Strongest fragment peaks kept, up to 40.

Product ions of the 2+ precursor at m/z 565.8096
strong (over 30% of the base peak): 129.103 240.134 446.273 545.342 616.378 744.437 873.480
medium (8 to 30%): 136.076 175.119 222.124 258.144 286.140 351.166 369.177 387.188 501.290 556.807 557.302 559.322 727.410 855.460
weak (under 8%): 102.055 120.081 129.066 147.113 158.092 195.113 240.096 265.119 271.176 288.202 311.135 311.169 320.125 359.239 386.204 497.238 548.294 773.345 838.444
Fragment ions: y1 +R (175.119) | y2 +L (288.202) | y3 +A (359.239) | y4 +S (446.273) | y5 +V (545.342) | y6 +A (616.378) | y7 +Q (744.437) | y8 +E (873.480) | y9^2 +K (501.290) | b2 +EK (258.144) | b3 +E (387.188) | y1-17 (158.092) | y2-17 (271.176) | y7-17 (727.410) | b2-18 (240.134) | b3-18 (369.177) | b4-18 (497.238) | a1 (102.055) | parent-18^2 (556.807) | parent-17^2 (557.302) | KEQ internal (386.204)
Peptide: EKEQAVSALR
Confidence in the match: 99%
Molecular formula: C47H83N15O17 | Theoretical neutral mass: 1129.6091 Da | Precursor mass error: -4.0 ppm | Species: Bacillus amyloliquefaciens | Precursor neutral mass: 1129.605 Da

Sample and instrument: Sample from Bacillus amyloliquefaciens. Recorded for this sample: strain: Ba168 (CGMCC 6462); material: culture supernatant proteins; medium: inorganic nitrogen medium (glucose, ammonium sulfate); time: 72 h; extract: ammonium sulfate precipitate, tryptic digest. Cleavage enzyme: trypsin. The measurements were made on Q Exactive.